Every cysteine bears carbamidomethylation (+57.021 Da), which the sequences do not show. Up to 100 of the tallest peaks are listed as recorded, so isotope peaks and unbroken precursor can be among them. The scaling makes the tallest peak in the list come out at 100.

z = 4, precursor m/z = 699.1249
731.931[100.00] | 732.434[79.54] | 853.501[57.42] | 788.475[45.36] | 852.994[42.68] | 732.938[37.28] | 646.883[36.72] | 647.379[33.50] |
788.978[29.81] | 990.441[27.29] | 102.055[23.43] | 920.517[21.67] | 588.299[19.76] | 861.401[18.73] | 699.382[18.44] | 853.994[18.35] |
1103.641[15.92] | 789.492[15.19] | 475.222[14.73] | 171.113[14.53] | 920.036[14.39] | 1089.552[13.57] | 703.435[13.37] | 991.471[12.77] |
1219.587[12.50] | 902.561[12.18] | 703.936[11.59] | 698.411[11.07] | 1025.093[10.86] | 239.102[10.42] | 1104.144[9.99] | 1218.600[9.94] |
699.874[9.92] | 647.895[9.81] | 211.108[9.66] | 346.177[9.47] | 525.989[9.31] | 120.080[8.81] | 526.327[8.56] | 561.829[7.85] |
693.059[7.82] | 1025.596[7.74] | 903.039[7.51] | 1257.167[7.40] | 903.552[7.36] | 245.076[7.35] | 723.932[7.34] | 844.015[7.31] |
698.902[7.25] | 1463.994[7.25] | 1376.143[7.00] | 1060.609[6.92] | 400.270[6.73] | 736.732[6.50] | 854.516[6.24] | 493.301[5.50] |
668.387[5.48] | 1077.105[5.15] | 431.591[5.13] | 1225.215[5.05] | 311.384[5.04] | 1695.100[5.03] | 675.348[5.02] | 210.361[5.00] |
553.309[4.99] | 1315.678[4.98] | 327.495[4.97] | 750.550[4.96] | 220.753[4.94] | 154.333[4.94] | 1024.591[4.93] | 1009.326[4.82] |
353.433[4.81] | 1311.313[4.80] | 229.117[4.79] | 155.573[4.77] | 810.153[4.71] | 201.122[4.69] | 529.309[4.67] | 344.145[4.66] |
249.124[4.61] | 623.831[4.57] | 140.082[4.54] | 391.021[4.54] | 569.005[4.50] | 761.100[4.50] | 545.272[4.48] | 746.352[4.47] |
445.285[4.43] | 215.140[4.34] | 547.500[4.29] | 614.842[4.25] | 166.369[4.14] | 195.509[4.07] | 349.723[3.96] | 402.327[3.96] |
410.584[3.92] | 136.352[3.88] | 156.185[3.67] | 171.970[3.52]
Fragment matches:
- 731.931: y14(2+)
- 732.434: y14(2+)+i
- 853.501: y16(2+)+i
- 788.475: y15(2+)
- 852.994: y16(2+)
- 732.938: y14(2+)+2i
- 646.883: y12(2+)
- 647.379: y12(2+)+i
- 788.978: y15(2+)+i
- 990.441: b9
- 102.055: imm E
- 588.299: b5
- 861.401: b8
- 475.222: b4
- 171.113: a2
- 703.435: y13(2+)
- 703.936: y13(2+)+i
- 211.108: int(EV-18)
- 346.177: b3
- 525.989: y15(3+)
- 120.080: imm F
- 526.327: y15(3+)+i
- 561.829: y10(2+)
- 245.076: int(DE)
- 400.270: y7(2+)
- 493.301: y9(2+)
- 431.591: y12(3+)
- 675.348: b6
- 553.309: y10-17(2+)
- 1315.678: b25-17(2+)
- 229.117: int(EV)
- 344.145: int(DEV)
- 249.124: int(TF)
- 569.005: y16(3+)
Best match: PTFELSADEVELGLGIHGEAGVRRIK
Confidence in the match: 0.99
PTMs: none; Intensity explained: 60%; Source protein: Triokinase/FMN cyclase (TKFC, Q3LXA3); Species: Homo sapiens; Observed mass: 2792.470 Da; Order not fixed by the main ion series: P1-F3, A7-D8, G15-I16, G18-E19, A20-K26

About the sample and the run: Sample: Homo sapiens. Protein cleavage by trypsin. MS/MS fragmentation: HCD.